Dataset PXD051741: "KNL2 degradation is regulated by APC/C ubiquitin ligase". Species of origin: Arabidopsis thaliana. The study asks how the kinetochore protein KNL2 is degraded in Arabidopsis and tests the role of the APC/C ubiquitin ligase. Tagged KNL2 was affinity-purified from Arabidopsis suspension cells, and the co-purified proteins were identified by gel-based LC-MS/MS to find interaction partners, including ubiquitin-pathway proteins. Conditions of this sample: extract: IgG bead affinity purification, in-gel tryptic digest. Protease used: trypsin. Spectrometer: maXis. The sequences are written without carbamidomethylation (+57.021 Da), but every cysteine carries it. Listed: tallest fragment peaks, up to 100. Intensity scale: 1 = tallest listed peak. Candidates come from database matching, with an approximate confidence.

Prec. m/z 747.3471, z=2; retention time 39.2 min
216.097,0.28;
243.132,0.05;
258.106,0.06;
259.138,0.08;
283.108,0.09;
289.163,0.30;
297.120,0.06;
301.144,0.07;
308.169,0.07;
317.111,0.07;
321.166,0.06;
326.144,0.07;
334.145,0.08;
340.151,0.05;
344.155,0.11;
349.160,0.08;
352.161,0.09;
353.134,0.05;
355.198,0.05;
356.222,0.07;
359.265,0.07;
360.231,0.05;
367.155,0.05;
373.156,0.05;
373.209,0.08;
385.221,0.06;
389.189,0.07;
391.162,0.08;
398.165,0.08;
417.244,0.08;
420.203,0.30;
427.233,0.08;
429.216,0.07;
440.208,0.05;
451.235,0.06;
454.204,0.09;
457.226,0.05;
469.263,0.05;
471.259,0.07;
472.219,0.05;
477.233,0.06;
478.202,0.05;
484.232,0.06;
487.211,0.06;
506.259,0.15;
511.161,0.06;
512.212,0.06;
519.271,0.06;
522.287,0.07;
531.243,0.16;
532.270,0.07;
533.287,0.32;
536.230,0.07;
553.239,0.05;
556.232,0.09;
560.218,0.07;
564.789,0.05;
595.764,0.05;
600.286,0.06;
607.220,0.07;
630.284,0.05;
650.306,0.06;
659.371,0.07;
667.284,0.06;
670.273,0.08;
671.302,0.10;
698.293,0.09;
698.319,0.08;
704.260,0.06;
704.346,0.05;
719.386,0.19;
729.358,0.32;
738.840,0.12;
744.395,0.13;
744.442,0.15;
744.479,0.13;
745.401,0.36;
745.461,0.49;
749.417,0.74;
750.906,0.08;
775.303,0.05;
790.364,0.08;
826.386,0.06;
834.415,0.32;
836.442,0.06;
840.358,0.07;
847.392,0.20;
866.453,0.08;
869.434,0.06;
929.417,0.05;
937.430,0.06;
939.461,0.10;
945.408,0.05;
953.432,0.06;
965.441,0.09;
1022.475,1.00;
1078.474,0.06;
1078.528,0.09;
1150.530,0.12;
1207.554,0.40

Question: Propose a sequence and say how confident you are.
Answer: SAGAGQGMDSVLMGGR
Reliability: high
Other possibilities: none in contention

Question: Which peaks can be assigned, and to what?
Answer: 289.163 = y3 | 420.203 = y4 | 533.287 = y5 | 719.386 = y7 | 834.415 = y8 | 965.441 = y9 | 1022.475 = y10 | 1150.530 = y11 | 1207.554 = y12 | 216.097 = b3 | 344.155 = b5 | 472.219 = b6 | 775.303 = b9 | 595.764 = y12-NH3 2+ | 326.144 = b5-H2O | 454.204 = b6-H2O | 512.212 = b7-NH3 | 738.840 = precursor-NH3 2+

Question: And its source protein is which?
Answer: Protein transport protein SEC23 D (SEC23D, Q9ZQH3), residues 231 to 246 (shared; other genes: 2).

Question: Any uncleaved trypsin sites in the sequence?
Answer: The peptide contains none.

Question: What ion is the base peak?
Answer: m/z: 1022.475 | Ion: y10 | Description: the last 10 residues (GMDSVLMGGR), charge 1+

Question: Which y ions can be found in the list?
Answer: y3, y4, y5, y7, y8, y9, y10, y11 and y12.